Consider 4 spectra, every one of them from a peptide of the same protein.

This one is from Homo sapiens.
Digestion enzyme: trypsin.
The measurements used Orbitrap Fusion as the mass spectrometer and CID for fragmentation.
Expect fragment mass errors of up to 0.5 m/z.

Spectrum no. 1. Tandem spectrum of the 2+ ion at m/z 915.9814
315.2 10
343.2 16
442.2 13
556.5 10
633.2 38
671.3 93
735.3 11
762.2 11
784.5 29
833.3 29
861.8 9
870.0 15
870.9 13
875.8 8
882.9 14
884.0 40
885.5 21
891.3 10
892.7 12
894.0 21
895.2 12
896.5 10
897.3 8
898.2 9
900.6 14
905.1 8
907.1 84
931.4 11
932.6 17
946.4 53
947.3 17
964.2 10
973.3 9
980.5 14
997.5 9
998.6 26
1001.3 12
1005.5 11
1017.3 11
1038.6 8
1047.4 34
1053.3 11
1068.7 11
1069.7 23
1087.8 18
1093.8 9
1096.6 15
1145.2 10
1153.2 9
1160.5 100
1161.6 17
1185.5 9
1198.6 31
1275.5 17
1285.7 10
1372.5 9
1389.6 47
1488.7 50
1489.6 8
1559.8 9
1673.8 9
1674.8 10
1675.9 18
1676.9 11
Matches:
  [TMT6plex]-IVNDLTIAESNC[Carbamidomethyl]PR [very high]
Matched peaks: 315.2 a1; 343.2 b1; 442.2 b2; 556.5 b3; 633.2 y5; 671.3 b4; 762.2 y6; 784.5 b5; 833.3 y7; 885.5 b6; 907.1 prec-H2O^2; 946.4 y8; 947.3 y8 iso1; 980.5 b7-H2O; 998.6 b7; 1047.4 y9; 1069.7 b8; 1160.5 y10; 1161.6 y10 iso1; 1198.6 b9; 1275.5 y11; 1285.7 b10; 1389.6 y12; 1488.7 y13; 1489.6 y13 iso1; 1559.8 b12

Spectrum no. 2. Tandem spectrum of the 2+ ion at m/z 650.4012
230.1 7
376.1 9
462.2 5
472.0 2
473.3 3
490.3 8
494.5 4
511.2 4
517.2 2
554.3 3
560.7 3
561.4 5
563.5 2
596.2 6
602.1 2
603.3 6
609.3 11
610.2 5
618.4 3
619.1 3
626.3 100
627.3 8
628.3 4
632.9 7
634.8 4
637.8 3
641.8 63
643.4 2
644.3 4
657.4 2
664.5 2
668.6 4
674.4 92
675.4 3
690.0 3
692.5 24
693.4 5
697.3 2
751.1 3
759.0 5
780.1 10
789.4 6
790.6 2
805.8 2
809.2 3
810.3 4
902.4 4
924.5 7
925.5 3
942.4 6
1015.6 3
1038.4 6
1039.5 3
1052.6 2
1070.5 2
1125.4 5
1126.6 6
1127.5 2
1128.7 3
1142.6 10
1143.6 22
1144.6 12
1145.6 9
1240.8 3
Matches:
  RQIIDAINK[TMT6plex] [very high]
Matched peaks: 376.1 y1; 490.3 y2; 511.2 b4; 603.3 y3; 609.3 b5-NH3; 610.2 b5-NH3 iso1; 626.3 b5; 627.3 b5 iso1; 641.8 prec-H2O^2; 657.4 y4-NH3; 674.4 y4; 675.4 y4 iso1; 697.3 b6; 789.4 y5; 810.3 b7; 902.4 y6; 924.5 b8; 925.5 b8 iso1; 1015.6 y7; 1126.6 y8-NH3; 1127.5 y8-NH3 iso1; 1143.6 y8; 1144.6 y8 iso1

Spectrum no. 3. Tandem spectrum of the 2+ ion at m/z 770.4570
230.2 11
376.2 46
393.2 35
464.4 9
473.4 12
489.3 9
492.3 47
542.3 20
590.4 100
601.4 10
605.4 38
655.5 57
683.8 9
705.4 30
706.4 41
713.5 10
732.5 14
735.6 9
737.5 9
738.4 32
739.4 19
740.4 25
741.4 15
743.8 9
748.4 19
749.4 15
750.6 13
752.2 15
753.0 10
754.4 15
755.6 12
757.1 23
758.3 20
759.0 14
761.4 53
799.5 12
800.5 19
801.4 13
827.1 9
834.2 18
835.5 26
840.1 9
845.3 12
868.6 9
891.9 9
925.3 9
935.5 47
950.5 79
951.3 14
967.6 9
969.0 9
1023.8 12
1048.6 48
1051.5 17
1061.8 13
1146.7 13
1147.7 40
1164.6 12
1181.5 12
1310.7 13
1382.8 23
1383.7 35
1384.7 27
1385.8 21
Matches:
  [TMT6plex]-YVLTEDTLK[TMT6plex] [very high]
Matched peaks: 376.2 y1; 393.2 b1; 464.4 a2; 489.3 y2; 492.3 b2; 590.4 y3; 605.4 b3; 705.4 y4; 706.4 b4; 761.4 prec-H2O^2; 835.5 b5; 935.5 y6; 950.5 b6; 951.3 b6 iso1; 1048.6 y7; 1051.5 b7; 1146.7 b8-H2O; 1147.7 y8; 1164.6 b8

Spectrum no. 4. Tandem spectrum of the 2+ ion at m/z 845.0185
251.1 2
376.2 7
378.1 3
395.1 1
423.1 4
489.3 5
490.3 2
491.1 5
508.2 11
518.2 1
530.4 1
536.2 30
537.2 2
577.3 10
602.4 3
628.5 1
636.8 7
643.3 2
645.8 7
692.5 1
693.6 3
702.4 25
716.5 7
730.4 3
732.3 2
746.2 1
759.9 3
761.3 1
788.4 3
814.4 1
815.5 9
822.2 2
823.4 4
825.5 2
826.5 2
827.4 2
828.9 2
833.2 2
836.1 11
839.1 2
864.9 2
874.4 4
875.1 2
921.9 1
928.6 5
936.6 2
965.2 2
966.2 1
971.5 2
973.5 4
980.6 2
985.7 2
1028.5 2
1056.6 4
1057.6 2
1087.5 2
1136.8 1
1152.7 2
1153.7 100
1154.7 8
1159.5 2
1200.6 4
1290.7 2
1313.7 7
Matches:
  IGDLHPQIVNLLK[TMT6plex] [very high]
Matched peaks: 376.2 y1; 489.3 y2; 490.3 y2 iso1; 508.2 a5; 536.2 b5; 537.2 b5 iso1; 577.3 y8^2; 602.4 y3; 645.8 y9^2; 702.4 y10^2; 716.5 y4; 759.9 y11^2; 761.3 b7; 788.4 y12^2; 815.5 y5; 836.1 prec-H2O^2; 874.4 b8; 928.6 y6; 973.5 b9; 1056.6 y7; 1057.6 y7 iso1; 1087.5 b10; 1153.7 y8; 1154.7 y8 iso1; 1200.6 b11; 1290.7 y9; 1313.7 b12

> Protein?
Collagen alpha-3(VI) chain (COL6A3, P12111).